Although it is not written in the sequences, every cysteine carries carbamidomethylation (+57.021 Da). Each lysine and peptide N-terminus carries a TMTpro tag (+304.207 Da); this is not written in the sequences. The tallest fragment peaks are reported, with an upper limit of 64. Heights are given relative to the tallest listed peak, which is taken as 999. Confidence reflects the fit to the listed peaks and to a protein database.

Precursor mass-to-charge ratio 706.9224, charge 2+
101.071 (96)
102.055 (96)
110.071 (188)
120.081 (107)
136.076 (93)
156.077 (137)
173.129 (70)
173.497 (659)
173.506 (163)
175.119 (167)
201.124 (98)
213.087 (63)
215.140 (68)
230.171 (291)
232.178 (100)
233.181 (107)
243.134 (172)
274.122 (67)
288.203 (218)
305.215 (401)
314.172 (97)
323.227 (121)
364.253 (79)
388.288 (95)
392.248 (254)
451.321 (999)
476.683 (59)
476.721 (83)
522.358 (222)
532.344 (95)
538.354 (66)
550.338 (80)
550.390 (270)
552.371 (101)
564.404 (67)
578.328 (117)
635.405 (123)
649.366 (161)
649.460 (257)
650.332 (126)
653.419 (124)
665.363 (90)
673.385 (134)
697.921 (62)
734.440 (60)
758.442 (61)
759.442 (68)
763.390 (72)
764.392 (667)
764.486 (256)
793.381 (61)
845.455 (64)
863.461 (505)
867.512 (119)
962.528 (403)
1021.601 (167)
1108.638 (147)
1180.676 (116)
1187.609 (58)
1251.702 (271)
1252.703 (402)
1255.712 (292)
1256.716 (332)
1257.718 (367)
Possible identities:
#1 SWADVVK, 0.99
Modified residues: only the fixed ones
Calculated mass: 1411.8320 Da
Precursor mass error: -1.3 ppm
Cleavages seen: 6 of 6
Source protein: Proliferation marker protein Ki-67 (Mki67, E9PVX6)
Location: 600-606
Taxon: Mus musculus
Residues whose order the peaks leave open: none
What each peak is:
451.321  y1+
764.392  b4+
863.461  b5+
962.528  b6+
305.215  whole tag
550.390  y2+
649.460  y3+
764.486  y4+
392.248  b1+
1021.601  y6+
649.366  b3+
578.328  b2+
314.172  internal DVV
550.338  a2+
364.253  a1+
845.455  b5-H2O+
697.921  p-H2O++

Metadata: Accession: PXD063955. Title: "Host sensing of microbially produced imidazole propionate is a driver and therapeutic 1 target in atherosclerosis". The sample was prepared from Mus musculus. Protease for the digest: trypsin. Peptides were fragmented with HCD and the spectra were recorded on Orbitrap Fusion.